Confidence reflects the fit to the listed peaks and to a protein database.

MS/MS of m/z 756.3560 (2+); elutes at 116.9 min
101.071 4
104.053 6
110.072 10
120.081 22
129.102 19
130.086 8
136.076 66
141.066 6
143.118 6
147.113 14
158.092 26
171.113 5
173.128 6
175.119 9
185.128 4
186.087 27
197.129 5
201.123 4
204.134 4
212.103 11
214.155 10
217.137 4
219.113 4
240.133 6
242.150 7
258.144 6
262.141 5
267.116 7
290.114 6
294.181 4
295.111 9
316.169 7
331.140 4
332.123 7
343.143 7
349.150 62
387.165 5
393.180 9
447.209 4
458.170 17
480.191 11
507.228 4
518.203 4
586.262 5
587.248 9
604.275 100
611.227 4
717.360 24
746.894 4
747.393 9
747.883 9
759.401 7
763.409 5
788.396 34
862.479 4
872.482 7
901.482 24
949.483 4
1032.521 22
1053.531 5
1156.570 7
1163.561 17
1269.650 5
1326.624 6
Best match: NAYMMIALPNMDK [secure]
PTMs: none | Elemental formula: C65H106N16O19S3 | Calculated mass: 1510.6982 Da | Intensity explained: 74% | Backbone bonds with an ion: 11 of 12 | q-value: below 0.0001 | From protein: Kynurenine 3-monooxygenase (Kmo, Q91WN4) | Species: Mus musculus | Precursor neutral mass: 1510.697 Da
Ion assignments: 147.113: y1, 262.141: y2, 393.180: y3, 507.228: y4, 604.275: y5, 717.360: y6, 788.396: y7, 901.482: y8, 1032.521: y9, 1163.561: y10, 1326.624: y11, 186.087: b2, 349.150: b3, 480.191: b4, 611.227: b5, 129.102: y1-H2O, 130.086: y1-NH3, 586.262: y5-H2O, 587.248: y5-NH3, 331.140: b3-H2O, 332.123: b3-NH3, 158.092: a2, 185.128: internal IA, 212.103: internal PN, 267.116: internal YM-CO, 295.111: internal YM, 316.169: internal MIA, 343.143: internal PNM, 447.209: internal MMIA, 458.170: internal PNMD, 104.053: imm M, 136.076: imm Y

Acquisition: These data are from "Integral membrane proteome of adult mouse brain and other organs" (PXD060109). The sample was obtained from Mus musculus. Conditions of this sample: genotype: wild type; material: kidney; extract: integral membrane fraction (carbonate-extracted); time: adult. Digestion was done with trypsin.